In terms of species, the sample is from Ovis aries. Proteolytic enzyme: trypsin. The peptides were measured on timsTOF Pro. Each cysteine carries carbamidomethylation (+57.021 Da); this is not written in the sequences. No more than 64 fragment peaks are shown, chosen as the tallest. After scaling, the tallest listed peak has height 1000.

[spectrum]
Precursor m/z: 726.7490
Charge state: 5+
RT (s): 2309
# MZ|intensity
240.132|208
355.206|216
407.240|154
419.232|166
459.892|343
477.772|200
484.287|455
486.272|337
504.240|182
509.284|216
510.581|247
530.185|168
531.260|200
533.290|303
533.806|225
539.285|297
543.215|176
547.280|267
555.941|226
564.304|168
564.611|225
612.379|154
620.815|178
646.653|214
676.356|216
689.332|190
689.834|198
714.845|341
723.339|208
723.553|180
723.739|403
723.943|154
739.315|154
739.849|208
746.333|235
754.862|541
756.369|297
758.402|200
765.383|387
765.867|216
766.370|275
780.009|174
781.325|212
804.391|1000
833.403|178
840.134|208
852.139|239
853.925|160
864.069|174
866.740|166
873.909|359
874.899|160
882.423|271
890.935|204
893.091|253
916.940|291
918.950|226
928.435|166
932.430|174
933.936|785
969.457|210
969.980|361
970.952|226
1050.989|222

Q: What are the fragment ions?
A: 355.206 [b6-NH3(2+)] | 407.240 [b7(2+)] | 459.892 [y11(3+)] | 484.287 [b4] | 510.581 [b13(3+)] | 539.285 [y4] | 547.280 [y9-H2O(2+)] | 564.304 [b9(2+)] | 612.379 [b5] | 620.815 [y10(2+)] | 646.653 [y16(3+)] | 689.332 [y11(2+)] | 689.834 [y11(2+) isotope] | 714.845 [b12(2+)] | 723.339 [prec-NH3(5+)] | 746.333 [y12-NH3(2+)] | 754.862 [y12(2+)] | 756.369 [b13-H2O(2+)] | 765.383 [b13(2+)] | 804.391 [y13(2+)] | 853.925 [y14(2+)] | 864.069 [b22(3+)] | 873.909 [b15-NH3(2+)] | 882.423 [b15(2+)] | 933.936 [y15(2+)] | 969.457 [y16(2+)] | 1050.989 [y17(2+)]

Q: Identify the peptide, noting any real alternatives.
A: LRVDKNSWQEGDTYACVVMHEALHNHYTQK
Certainty: 99%

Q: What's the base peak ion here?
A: The ion y13(2+) accounts for m/z 804.391: the last 13 residues (VMHEALHNHYTQK), charge 2+.

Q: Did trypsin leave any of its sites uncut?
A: 2: after R2 and K5.

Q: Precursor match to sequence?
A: Theoretical m/z = 726.7461, thus error = +4.0 ppm.